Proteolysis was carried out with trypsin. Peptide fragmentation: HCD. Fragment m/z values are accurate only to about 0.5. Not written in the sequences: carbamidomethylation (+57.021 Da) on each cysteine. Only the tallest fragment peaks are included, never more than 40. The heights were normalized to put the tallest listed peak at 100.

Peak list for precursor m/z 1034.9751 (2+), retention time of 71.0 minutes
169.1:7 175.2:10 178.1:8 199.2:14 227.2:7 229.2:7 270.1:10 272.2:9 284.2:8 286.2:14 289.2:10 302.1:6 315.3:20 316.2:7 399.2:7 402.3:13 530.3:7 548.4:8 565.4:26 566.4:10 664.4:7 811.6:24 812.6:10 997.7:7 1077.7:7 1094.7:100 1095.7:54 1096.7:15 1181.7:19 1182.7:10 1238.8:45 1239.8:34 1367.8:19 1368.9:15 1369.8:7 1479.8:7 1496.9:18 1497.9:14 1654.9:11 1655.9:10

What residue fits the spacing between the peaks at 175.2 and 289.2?
Gap of 114.0 observed, consistent with residue mass 114.0 for asparagine (N).

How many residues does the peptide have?
The peptide has 19 residues.

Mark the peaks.
175.2,y1
289.2,y2
402.3,y3
565.4,y4
664.4,y5
811.6,y6
997.7,y8
1094.7,y9
1181.7,y10
1238.8,y11
1367.8,y12
1496.9,y13
1654.9,y15
286.2,b3
272.2,y2-17
548.4,y4-17
1077.7,y9-17
1479.8,y13-17
566.4,y4 iso1
812.6,y6 iso1
1095.7,y9 iso1
1182.7,y10 iso1
1239.8,y11 iso1
1368.9,y12 iso1
1497.9,y13 iso1
1655.9,y15 iso1

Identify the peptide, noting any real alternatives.
1) DGLEGTEEGSPGEFVYLNR [0.99]

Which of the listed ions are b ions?
b3.

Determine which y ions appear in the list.
y1, y2, y3, y4, y5, y6, y8, y9, y10, y11, y12, y13 and y15.

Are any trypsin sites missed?
No missed cleavages.

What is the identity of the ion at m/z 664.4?
The peak at m/z 664.4 is y5: the last 5 residues (VYLNR), charge 1+.